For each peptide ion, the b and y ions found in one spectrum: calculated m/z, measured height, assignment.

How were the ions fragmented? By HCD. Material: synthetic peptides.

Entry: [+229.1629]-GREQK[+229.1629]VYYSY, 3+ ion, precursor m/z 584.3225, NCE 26
182.08 932 y1
269.11 999 y2
286.67 333 b3^2
432.18 133 y3
572.34 133 b3
578.86 399 b6^2
660.40 533 b7^2
741.93 533 b8^2
785.44 266 b9^2

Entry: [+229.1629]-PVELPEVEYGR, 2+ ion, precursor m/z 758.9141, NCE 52
175.12 859 y1
232.14 230 y2
312.16 20 y5^2
327.22 90 b1
395.20 410 y3
426.29 480 b2
524.25 40 y4
555.33 999 b3
623.31 120 y5
668.42 290 b4
752.36 10 y6
765.47 20 b5
849.41 60 y7
894.51 70 b6
962.49 20 y8

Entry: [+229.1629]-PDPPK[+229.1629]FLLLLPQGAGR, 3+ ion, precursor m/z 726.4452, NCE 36
175.12 40 y1
360.20 10 y4
442.25 749 b2
497.31 20 b5^2
570.84 40 b6^2
585.31 130 y6
627.39 80 b7^2
683.93 110 b8^2
698.39 60 y7
740.47 130 b9^2
771.49 30 y12^2
797.01 90 b10^2
811.48 70 y8
820.02 120 y13^2
868.54 999 y14^2
924.56 60 y9
1002.11 10 b15^2
1037.65 40 y10
1184.71 30 y11

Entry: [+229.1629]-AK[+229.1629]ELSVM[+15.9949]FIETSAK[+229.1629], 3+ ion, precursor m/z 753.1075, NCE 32
301.21 30 b1
329.74 20 b2^2
376.28 330 y1
394.26 140 b3^2
447.31 320 y2
450.80 140 b4^2
494.32 380 b5^2
534.34 509 y3
543.85 509 b6^2
617.37 899 b7^2
635.39 749 y4
690.90 769 b8^2
764.44 999 y5
787.51 40 b3
811.97 340 b10^2
862.49 90 b11^2
877.52 340 y6
900.59 60 b4
906.00 30 b12^2
979.06 10 y13^2
987.62 100 b5
1024.59 230 y7
1086.69 90 b6
1171.62 40 y8
1233.73 30 b7
1270.69 10 y9
1357.72 10 y10
1380.80 20 b8

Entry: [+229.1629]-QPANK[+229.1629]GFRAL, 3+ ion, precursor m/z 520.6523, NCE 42
120.08 150 imm F
132.10 90 y1
203.14 50 y2
358.23 999 b1
359.24 160 y3
455.28 20 b2
460.80 20 y6^2
499.31 120 b5^2
506.31 30 y4
517.82 30 y7^2
526.32 80 b3
527.82 230 b6^2
553.34 40 y8^2
563.33 80 y5
601.36 140 b7^2
601.86 809 y9^2
1034.63 10 y7
1105.67 10 y8
1202.72 110 y9

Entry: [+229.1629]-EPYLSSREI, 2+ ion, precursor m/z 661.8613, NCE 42
132.10 40 y1
359.21 999 b1
417.25 60 y3
456.27 150 b2
504.28 70 y4
531.79 100 b7^2
596.31 40 b8^2
619.33 450 b3
704.39 190 y6
732.41 210 b4
819.45 100 b5
867.46 70 y7
906.48 40 b6
964.51 549 y8

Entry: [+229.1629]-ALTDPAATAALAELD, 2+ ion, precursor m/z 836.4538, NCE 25
134.04 111 y1
247.13 444 y2
376.17 111 y3
447.21 111 y4
560.29 111 y5
630.37 555 b4
798.46 222 b6
869.49 666 b7
970.54 444 b8
1041.58 444 b9
1112.61 999 b10
1225.70 555 b11
1296.74 333 b12
1425.78 111 b13

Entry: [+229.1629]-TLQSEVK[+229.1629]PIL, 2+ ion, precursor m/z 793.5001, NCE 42
245.19 50 y2
331.22 999 b1
342.24 110 y3
444.30 490 b2
572.36 450 b3
622.88 410 b7^2
659.39 220 b4
671.41 60 b8^2
699.50 260 y4
727.95 50 b9^2
788.44 729 b5
798.57 60 y5
887.50 320 b6
927.61 20 y6
1014.64 60 y7
1142.70 30 y8
1244.76 10 b7
1255.78 20 y9

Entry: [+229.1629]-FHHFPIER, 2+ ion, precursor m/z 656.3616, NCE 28
175.12 679 y1
304.16 60 y2
377.24 529 b1
399.72 240 y6^2
417.25 20 y3
448.24 80 b5^2
468.25 90 y7^2
504.78 70 b6^2
514.30 999 y4
569.31 50 b7^2
651.36 490 b3
661.37 390 y5
798.43 949 y6
895.48 30 b5
935.48 509 y7
1008.56 30 b6
1137.60 210 b7

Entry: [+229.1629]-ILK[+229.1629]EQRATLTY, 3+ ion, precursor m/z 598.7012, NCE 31
182.08 358 y1
283.13 413 y2
343.25 261 b1
407.30 152 b3^2
456.34 98 b2
471.82 999 b4^2
535.85 109 b5^2
699.95 206 b8^2
724.40 76 y6
726.42 739 y10^2
756.49 348 b9^2
807.01 434 b10^2
852.46 630 y7
981.50 130 y8

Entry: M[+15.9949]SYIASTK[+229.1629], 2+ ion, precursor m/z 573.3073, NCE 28
235.07 400 b2
376.28 270 y1
398.14 529 b3
477.32 190 y2
511.22 60 b4
564.36 549 y3
582.26 10 b5
635.39 999 y4
748.48 400 y5
911.54 110 y6
998.57 30 y7